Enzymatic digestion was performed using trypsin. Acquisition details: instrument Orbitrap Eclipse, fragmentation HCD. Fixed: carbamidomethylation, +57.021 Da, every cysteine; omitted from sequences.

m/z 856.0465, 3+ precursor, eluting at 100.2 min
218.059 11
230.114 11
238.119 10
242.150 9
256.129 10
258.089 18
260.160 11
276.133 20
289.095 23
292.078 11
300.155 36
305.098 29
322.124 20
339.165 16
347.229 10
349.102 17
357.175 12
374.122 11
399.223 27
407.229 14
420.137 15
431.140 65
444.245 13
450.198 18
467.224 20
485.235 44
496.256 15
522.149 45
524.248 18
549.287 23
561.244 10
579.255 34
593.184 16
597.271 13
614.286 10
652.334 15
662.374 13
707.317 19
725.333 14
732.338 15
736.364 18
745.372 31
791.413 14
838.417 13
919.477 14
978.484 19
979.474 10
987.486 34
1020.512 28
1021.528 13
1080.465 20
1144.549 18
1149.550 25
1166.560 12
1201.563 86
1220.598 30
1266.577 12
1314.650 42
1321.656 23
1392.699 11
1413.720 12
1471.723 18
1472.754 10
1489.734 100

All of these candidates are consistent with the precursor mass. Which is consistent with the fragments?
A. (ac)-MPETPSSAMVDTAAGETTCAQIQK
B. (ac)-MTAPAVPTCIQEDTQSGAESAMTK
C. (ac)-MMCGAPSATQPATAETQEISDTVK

C
Match counts for b and y ions: 0 for A, 0 for B and 16 for C.

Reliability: 0.99
Peak labels:
y_14 1489.734
b_4 522.149
int. PSATQ 485.235
y_19^2+ 987.486
y_14^2+ 745.372
y_11 1220.598
b_2 305.098
y_9 1020.512
y_10 1149.550
y_5 549.287
int. CGA 289.095
y_12 1321.656
y_19-18^2+ 978.484
y_14-18^2+ 736.364
y_14-18 1471.723
int. MCG 349.102
b_5 593.184
int. MCGA 420.137
y_8 919.477
y_7 791.413
y_6 662.374
y_4-18 444.245
int. PSAT 357.175
y_13 1392.699
int. APS 256.129
int. APS-18 238.119
y_3 347.229
Probable second peptide in the scan: GEIVIGGQNISMGYFK (2+), giving b_3 300.155, b_4 399.223, y_6 732.338, y_10 1144.549, y_11 1201.563, y_12 1314.650, y_13 1413.720